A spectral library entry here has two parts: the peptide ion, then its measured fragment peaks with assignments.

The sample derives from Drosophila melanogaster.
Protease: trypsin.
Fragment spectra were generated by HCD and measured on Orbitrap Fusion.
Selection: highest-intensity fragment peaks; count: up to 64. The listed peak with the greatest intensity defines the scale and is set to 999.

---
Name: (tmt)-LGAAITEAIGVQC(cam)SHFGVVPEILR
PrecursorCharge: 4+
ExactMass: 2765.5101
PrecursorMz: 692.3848
ms2:
- [110.071, 334, "Imm-H"]
- [120.081, 446, "Imm-F"]
- [175.119, 323, "y(1)"]
- [219.117, 138]
- [225.098, 147, "int. SH"]
- [227.961, 899]
- [230.170, 219, "cleaved tag"]
- [231.097, 227, "int. TE"]
- [276.325, 133]
- [369.738, 252]
- [376.274, 150]
- [400.276, 177, "b(2)"]
- [471.312, 386, "b(3)"]
- [493.142, 136]
- [514.354, 160, "a(4)"]
- [542.349, 999, "b(4)"]
- [610.357, 149, "y(5)-NH3"]
- [627.382, 511, "y(5)"]
- [655.434, 611, "b(5)"]
- [685.723, 135]
- [726.449, 197, "y(6)"]
- [733.319, 152]
- [738.470, 215, "b(6)-H2O"]
- [748.636, 138]
- [756.482, 206, "b(6)"]
- [798.977, 140]
- [882.536, 609, "y(8)"]
- [885.524, 231, "b(7)"]
- [1029.609, 634, "y(9)"]
- [1166.664, 163, "y(10)"]
- [1253.697, 221, "y(11)"]
- [1297.610, 148]
- [1306.911, 151]
- [1343.073, 135]
- [1413.732, 206, "y(12)"]
- [1437.565, 133]
- [1441.765, 135]
- [1453.711, 138]
- [1626.915, 148]
- [2240.116, 224]
Chance of being right: 99%

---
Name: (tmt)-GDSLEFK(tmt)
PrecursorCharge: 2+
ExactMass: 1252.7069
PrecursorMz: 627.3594
ms2:
- [110.071, 103]
- [114.952, 57]
- [120.081, 302, "Imm-F"]
- [122.672, 55]
- [136.075, 66]
- [147.112, 65]
- [158.092, 109]
- [175.119, 301]
- [177.101, 74]
- [188.264, 52]
- [210.087, 79]
- [227.957, 192]
- [230.170, 999, "cleaved tag"]
- [248.181, 66]
- [288.203, 189]
- [365.219, 56]
- [376.275, 382, "y(1)"]
- [393.234, 84]
- [402.218, 445, "b(2)"]
- [411.245, 101]
- [412.641, 61]
- [489.250, 208, "b(3)"]
- [523.344, 291, "y(2)"]
- [561.672, 61]
- [574.340, 155, "a(4)"]
- [602.335, 233, "b(4)"]
- [634.378, 79, "y(3)-H2O"]
- [652.385, 130, "y(3)"]
- [680.345, 136]
- [703.382, 211, "a(5)"]
- [731.377, 577, "b(5)"]
- [767.376, 187]
- [852.502, 299, "y(5)"]
- [878.446, 111, "b(6)"]
- [896.454, 154]
- [1078.569, 111]
- [1095.591, 482]
- [1096.585, 505]
- [1098.597, 149]
- [1099.595, 298]
Chance of being right: 99%

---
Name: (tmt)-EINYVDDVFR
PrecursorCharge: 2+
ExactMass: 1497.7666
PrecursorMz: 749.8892
ms2:
- [110.071, 236]
- [112.087, 102, "Imm-R-NH3"]
- [116.071, 118]
- [120.081, 591, "Imm-F"]
- [136.076, 544, "Imm-Y"]
- [156.077, 211]
- [158.092, 177, "y(1)-NH3"]
- [159.091, 128]
- [175.119, 751, "y(1)"]
- [185.092, 99]
- [187.144, 251]
- [188.159, 121]
- [190.097, 250]
- [197.128, 113]
- [215.102, 96, "int. VD"]
- [217.082, 113]
- [227.962, 314]
- [230.170, 999, "cleaved tag"]
- [300.119, 122]
- [305.160, 329, "y(2)-NH3"]
- [322.187, 217, "y(2)"]
- [331.143, 123]
- [331.217, 397, "a(1)"]
- [359.213, 739, "b(1)"]
- [376.275, 532]
- [383.157, 117]
- [404.229, 121, "y(3)-NH3"]
- [421.255, 768, "y(3)"]
- [444.302, 298, "a(2)"]
- [472.297, 222, "b(2)"]
- [473.328, 101]
- [475.344, 202]
- [533.277, 122]
- [536.282, 796, "y(4)"]
- [545.349, 256]
- [586.340, 542, "b(3)"]
- [589.388, 182]
- [632.325, 93]
- [634.280, 108, "y(5)-NH3"]
- [658.433, 145]
- [696.339, 314]
- [697.361, 108]
- [718.432, 377]
- [765.360, 169]
- [783.370, 468]
- [787.477, 487]
- [820.481, 102, "a(5)"]
- [848.473, 126, "b(5)"]
- [913.439, 137, "y(7)"]
- [914.410, 102]
- [963.497, 248, "b(6)"]
- [1001.446, 104]
- [1015.591, 153]
- [1016.589, 271]
- [1027.483, 258, "y(8)"]
- [1061.492, 121, "b(7)-NH3"]
- [1078.523, 784, "b(7)"]
- [1140.568, 183, "y(9)"]
- [1177.597, 134, "b(8)"]
- [1269.618, 94]
- [1340.647, 466]
- [1341.647, 660]
- [1343.655, 225]
- [1344.651, 403]
Chance of being right: 99%

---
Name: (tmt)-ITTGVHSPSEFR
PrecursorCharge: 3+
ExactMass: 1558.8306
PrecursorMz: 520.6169
ms2:
- [110.071, 999, "Imm-H"]
- [116.734, 59]
- [120.081, 79, "Imm-F"]
- [173.474, 60]
- [175.119, 135, "y(1)"]
- [184.554, 69]
- [187.317, 60]
- [203.363, 59]
- [212.014, 58]
- [213.396, 55]
- [217.164, 71]
- [225.098, 67, "int. HS"]
- [227.960, 345]
- [230.170, 412, "cleaved tag"]
- [248.181, 114]
- [264.128, 74]
- [267.699, 58]
- [305.094, 72]
- [318.161, 96, "y(5)++"]
- [322.187, 165, "y(2)"]
- [323.235, 110]
- [343.255, 85, "b(1)"]
- [376.277, 120]
- [382.724, 61]
- [429.233, 75]
- [437.840, 55]
- [465.251, 58]
- [472.649, 59]
- [489.362, 66]
- [538.588, 57]
- [545.351, 92, "b(3)"]
- [558.349, 65]
- [570.258, 76]
- [602.371, 334, "b(4)"]
- [635.314, 268, "y(5)"]
- [673.444, 199, "a(5)"]
- [701.439, 228, "b(5)"]
- [702.395, 66]
- [722.347, 222, "y(6)"]
- [843.141, 67]
- [882.536, 83]
- [885.537, 147]
- [912.571, 78]
- [1405.172, 65]
Chance of being right: 99%